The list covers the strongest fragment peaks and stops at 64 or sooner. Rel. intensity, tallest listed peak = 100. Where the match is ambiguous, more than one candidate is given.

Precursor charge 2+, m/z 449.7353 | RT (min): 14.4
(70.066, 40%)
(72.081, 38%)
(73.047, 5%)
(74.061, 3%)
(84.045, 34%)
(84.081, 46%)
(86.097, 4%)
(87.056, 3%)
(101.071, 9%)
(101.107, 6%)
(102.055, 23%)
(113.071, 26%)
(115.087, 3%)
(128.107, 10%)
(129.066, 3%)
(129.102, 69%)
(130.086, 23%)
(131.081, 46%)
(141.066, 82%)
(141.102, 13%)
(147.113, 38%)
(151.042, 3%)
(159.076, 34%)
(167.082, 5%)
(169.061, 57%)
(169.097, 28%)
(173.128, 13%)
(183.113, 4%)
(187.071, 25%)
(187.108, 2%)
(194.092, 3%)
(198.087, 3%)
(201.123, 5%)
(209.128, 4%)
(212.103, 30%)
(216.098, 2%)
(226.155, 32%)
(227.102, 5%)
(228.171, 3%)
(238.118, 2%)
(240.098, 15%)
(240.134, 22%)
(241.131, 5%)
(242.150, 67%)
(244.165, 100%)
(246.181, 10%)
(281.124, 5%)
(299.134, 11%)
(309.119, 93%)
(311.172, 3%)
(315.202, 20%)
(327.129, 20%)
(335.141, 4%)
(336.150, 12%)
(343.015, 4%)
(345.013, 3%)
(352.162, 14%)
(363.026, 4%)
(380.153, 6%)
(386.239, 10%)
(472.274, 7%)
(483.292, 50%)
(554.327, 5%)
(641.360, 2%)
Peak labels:
  147.11 y1 +K
  244.17 y2 +P
  315.20 y3 +A
  386.24 y4 +A
  483.29 y5 +P
  242.15 y5++
  554.33 y6 +A
  641.36 y7 +S
  187.07 b2 +EG
  129.10 y1-H2O
  130.09 y1-NH3
  226.16 y2-H2O
  169.06 b2-H2O
  240.10 b3-H2O
  327.13 b4-H2O
  102.06 a1
  159.08 a2
  101.07 internal GA-CO
  129.07 internal GA
  141.10 internal AP-CO
  169.10 internal AP
  198.09 internal GAS-H2O
  216.10 internal GAS
  240.13 internal APA
  311.17 internal APAA
  70.07 P immonium
  84.05 E-H2O immonium
  84.08 K-NH3 immonium
  101.11 K immonium
ID: EGASAPAAPK (confidence 0.99)
Mods: none
Formula: C38H63N11O14
Calculated monoisotopic mass: 897.4556 Da
Share of listed intensity explained: 63%
Bonds covered: 8 of 9
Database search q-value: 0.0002
From protein: Dihydrolipoyllysine-residue succinyltransferase component of 2-oxoglutarate dehydrogenase complex (sucB, A0A0B6AH74)
Residues: 79-88
Taxon: Priestia megaterium
Neutral mass: 897.456 Da
Order not shown by the fragments: E1-G2

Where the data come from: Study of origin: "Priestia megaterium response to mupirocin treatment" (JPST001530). Species sampled: Priestia megaterium NBRC 15308 = ATCC 14581. The proteins underwent trypsin digestion. Mass spectrometer: Q Exactive.